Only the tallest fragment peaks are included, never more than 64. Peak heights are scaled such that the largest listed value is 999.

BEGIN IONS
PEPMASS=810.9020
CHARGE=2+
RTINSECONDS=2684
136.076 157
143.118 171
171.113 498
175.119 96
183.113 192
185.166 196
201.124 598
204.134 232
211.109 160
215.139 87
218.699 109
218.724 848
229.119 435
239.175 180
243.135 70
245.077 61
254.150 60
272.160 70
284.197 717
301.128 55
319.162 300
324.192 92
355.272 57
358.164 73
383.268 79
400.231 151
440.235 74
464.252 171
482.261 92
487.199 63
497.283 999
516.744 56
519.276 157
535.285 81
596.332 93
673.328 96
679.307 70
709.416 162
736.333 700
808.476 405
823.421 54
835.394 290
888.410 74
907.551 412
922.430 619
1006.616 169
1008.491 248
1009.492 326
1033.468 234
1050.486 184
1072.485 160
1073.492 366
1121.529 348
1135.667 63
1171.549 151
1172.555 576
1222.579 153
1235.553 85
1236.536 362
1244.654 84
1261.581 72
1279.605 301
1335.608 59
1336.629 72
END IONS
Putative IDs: {"EVLGTAQSVGC(cam)TVDGK": 0.99}
Modified residues: carbamidomethylation on C11
Chemical formula: C66H113N19O26S
Calculated mass: 1619.7825 Da
Error: +4.3 ppm
Share of listed intensity explained: 36%
Organism: Drosophila melanogaster
Neutral mass: 1619.789 Da
Residues whose order the peaks leave open: E1-V2, T12-V13, G15-K16
Ions assigned: 201.124: a2 | 204.134: y2 | 211.109: b2-H2O | 229.119: b2 | 254.150: internal-LGT-H2O | 272.160: internal-LGT | 319.162: y3 | 324.192: b3-H2O | 482.261: b5-H2O | 516.744: y10-H2O++ | 519.276: y5 | 679.307: y6 | 736.333: y7 | 835.394: y8 | 922.430: y9 | 1033.468: y10-NH3 | 1050.486: y10 | 1121.529: y11 | 1222.579: y12 | 1261.581: y13-H2O | 1279.605: y13
Probable co-eluting peptide: VALVYGQM(ox)NEPPGAR, charge 2, m/z 809.40; its peaks: 171.113: b2 | 175.119: y1 | 284.197: b3 | 383.268: b4 | 400.231: y4 | 497.283: y5 | 1072.485: y10 | 1235.553: y11

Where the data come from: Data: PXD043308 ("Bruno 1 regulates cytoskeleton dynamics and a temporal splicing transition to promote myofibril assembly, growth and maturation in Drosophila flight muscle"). Sampled organism(s): Drosophila melanogaster. The proteins had been digested by trypsin. MS/MS on Q Exactive HF, fragmentation by HCD.